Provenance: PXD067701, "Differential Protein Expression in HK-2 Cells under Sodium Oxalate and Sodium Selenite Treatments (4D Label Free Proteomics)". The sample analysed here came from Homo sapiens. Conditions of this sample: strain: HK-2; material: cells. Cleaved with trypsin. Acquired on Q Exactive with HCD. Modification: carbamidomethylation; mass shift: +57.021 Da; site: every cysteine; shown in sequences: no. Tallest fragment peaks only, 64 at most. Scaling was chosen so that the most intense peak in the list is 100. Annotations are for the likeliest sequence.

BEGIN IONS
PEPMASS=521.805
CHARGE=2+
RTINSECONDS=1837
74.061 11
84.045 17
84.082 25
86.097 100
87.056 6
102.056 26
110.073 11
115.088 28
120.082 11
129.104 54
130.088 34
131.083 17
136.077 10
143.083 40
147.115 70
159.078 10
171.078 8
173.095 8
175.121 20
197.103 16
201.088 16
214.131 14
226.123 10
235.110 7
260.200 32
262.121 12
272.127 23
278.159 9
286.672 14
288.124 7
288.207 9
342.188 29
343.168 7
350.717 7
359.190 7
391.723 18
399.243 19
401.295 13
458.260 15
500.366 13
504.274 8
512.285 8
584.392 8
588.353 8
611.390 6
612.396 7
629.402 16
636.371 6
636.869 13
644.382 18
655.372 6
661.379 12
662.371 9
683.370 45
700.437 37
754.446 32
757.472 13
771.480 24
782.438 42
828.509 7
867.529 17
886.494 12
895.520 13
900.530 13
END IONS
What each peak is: 84.045 = imm(E-H2O), 86.097 = imm(L/I), 102.056 = imm(E), 115.088 = a2+, 143.083 = b2+, 175.121 = y1+, 272.127 = b3+, 288.207 = y2+, 343.168 = b4+, 350.717 = y6++, 401.295 = y3+, 500.366 = y4+, 611.390 = y5-H2O+, 629.402 = y5+, 700.437 = y6+, 754.446 = y7-NH3+, 771.480 = y7+, 900.530 = y8+
Peptide: AAEAAEVILR, probability 99%
Mods: none | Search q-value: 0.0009 | Protein: T-complex protein 1 subunit beta (CCT2, P78371) | Location: 507-516 | Species: Homo sapiens | Neutral mass: 1041.595 Da | Termini: one end was not made by the enzyme